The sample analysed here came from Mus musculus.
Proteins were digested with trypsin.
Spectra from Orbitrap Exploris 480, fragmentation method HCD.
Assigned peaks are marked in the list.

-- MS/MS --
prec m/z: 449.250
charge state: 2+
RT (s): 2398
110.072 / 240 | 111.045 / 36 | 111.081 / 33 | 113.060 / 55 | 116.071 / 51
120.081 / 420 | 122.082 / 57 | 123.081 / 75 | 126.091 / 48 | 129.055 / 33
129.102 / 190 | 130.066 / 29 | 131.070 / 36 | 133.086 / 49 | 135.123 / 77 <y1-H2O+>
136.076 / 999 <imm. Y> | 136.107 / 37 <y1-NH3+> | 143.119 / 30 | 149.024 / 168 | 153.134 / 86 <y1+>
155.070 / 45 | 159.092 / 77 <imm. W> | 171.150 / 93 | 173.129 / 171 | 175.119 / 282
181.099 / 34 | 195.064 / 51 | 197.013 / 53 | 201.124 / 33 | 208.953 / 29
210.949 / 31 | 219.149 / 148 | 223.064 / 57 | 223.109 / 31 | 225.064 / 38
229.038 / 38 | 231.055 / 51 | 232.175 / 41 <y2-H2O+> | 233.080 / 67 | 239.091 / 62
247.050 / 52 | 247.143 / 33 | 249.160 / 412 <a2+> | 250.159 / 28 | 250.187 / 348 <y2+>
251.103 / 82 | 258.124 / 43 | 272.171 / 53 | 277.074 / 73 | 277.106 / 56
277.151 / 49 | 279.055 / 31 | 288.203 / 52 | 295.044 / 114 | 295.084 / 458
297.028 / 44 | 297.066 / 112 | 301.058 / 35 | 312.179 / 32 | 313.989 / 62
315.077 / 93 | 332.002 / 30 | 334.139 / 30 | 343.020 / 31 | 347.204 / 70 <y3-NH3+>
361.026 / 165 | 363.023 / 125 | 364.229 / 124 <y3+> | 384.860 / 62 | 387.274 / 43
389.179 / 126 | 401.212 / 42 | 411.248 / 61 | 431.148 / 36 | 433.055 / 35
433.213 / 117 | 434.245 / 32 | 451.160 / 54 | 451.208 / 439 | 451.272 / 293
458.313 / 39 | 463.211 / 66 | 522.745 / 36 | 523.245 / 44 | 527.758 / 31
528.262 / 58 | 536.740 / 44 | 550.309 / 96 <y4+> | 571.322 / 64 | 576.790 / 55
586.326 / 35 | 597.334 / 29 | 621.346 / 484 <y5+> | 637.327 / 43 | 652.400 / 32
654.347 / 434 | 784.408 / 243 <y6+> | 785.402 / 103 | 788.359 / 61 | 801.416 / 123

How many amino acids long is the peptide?
7 residues long.

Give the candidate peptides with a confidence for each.
  LYAWNPK(+6.02) (prob. 99%)

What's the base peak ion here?
Peak at m/z 136.076, assigned imm. Y: the immonium ion of tyrosine.

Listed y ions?
y1, y2, y3, y4, y5 and y6.

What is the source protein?
Cytoplasmic aconitate hydratase (Aco1, P28271), residues 633 to 639.

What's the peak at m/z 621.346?
It is y5+ at m/z 621.346: the last 5 residues (AWNPK), charge 1+.